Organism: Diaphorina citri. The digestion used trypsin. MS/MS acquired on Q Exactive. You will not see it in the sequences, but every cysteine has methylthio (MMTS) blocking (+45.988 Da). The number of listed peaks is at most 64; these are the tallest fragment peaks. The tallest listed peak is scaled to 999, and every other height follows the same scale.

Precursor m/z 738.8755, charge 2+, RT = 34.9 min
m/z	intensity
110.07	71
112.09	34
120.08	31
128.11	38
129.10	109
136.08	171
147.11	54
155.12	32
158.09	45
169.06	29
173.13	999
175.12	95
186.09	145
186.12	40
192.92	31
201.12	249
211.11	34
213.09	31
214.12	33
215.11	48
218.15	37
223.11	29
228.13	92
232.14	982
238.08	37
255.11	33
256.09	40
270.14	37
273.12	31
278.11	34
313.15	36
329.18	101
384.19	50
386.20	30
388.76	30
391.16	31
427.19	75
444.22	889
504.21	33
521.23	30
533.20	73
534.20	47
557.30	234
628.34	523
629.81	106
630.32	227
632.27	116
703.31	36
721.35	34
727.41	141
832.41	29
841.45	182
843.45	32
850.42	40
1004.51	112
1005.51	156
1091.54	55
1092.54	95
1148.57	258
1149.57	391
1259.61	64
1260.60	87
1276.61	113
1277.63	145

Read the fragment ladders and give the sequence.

A neutral mass of 1475.736 Da follows from the precursor at m/z 738.8755 with charge 2+.

The y-ion series, read from the C-terminus, with a start of 19.018 (water plus a proton):
y1 175.12: +156.10 = R
y2 232.14: +57.02 = G
y4 444.22: +212.08 = a gap, perhaps D + P
y5 557.30: +113.08 = L/I
y6 628.34: +71.04 = A
y7 727.41: +99.07 = V
y8 841.45: +114.04 = N
y9 1004.51: +163.06 = Y
y10 1091.54: +87.03 = S
y11 1148.57: +57.03 = G
From the final y ion to the full peptide (MH+): 328.17 = an unassigned stretch

The b ions, taken from the N-terminus, build up from a proton (1.007):
b2 201.12: +200.11 = a gap, perhaps L/I + S, or T + V
b3 329.18: +128.06 = Q
b4 386.20: +57.02 = G

These singly charged ions give only part of the sequence: <200.11>QGSYNVAL<212.08>GR. L stands for leucine or isoleucine, which have the same mass.

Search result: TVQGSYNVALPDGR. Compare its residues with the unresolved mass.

Gap 200.11 -> TV (200.116)
Gap 212.08 -> PD (212.080)
Whole peptide: calculated 1475.737 Da, measured 1475.736.

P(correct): 0.99
Matched peaks: y1 = 175.12, y2 = 232.14, y4 = 444.22, y5 = 557.30, y6 = 628.34, y7 = 727.41, y8 = 841.45, y9 = 1004.51, y10 = 1091.54, y11 = 1148.57, b2 = 201.12, b3 = 329.18, b4 = 386.20, y1-NH3 = 158.09, y2-NH3 = 215.11, y4-NH3 = 427.19, y12-H2O²⁺ = 629.81, a2 = 173.13, int. QG = 186.09, int. NV-CO = 186.12, int. PD = 213.09, int. NV = 214.12, int. VQ = 228.13, int. QGS-H2O = 255.11, int. QGS = 273.12, int. YN = 278.11, imm(R-NH3) = 112.09, imm(Y) = 136.08